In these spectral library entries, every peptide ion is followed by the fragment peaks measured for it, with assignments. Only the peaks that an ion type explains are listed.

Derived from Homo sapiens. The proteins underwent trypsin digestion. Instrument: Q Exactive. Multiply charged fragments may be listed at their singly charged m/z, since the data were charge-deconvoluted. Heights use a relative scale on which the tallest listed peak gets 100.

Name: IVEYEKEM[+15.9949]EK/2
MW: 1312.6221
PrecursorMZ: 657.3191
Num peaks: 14
129.102 12 y1-H2O
147.112 10 y1
185.164 100 a2
213.159 49 b2
342.199 7 b3
551.237 37 y8++
592.270 9 y9-NH3++
809.357 8 y6
908.433 13 y7-CH4SO
972.433 33 y7
1037.474 38 y8-CH4SO
1083.462 34 y8-H2O
1101.471 65 y8
1200.543 44 y9
Reliability: 99%

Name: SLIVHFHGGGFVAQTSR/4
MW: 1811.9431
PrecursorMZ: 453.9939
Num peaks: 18
101.071 8 imm Q
110.071 5 imm H
120.081 27 imm F
171.112 26 int. VA
173.128 29 a2
175.118 19 y1
201.123 18 b2
363.198 26 y3
473.244 7 y4-H2O
474.231 17 y4-NH3
491.256 30 y4
544.282 6 y5-H2O
545.270 8 y5-NH3
1005.523 40 b10
1124.595 100 a11
1152.591 47 b11
1223.665 9 a12
1251.662 8 b12
Reliability: 99%

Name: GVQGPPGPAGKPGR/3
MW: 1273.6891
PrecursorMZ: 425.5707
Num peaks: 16
101.071 22 imm Q
127.086 21 int. GP-CO
129.102 100 a2
155.081 17 int. GP
157.096 16 b2
175.118 34 y1
186.087 6 int. QG
514.309 8 y5
682.397 7 y7
739.418 22 y8
836.470 66 y9
933.523 73 y10
990.545 27 y11
1100.591 22 b13
1101.578 26 y12-NH3
1118.604 8 y12
Reliability: 99%

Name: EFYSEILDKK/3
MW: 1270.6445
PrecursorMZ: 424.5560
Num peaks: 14
102.055 8 a1
120.080 53 imm F
129.102 30 y1-H2O
130.086 9 y1-NH3
136.075 100 imm Y
147.112 16 y1
187.107 8 y3-NH3++
390.233 12 y3
503.316 18 y4
616.400 16 y5
727.433 7 y6-H2O
745.439 7 y6
832.473 37 y7
995.532 15 y8
Reliability: 99%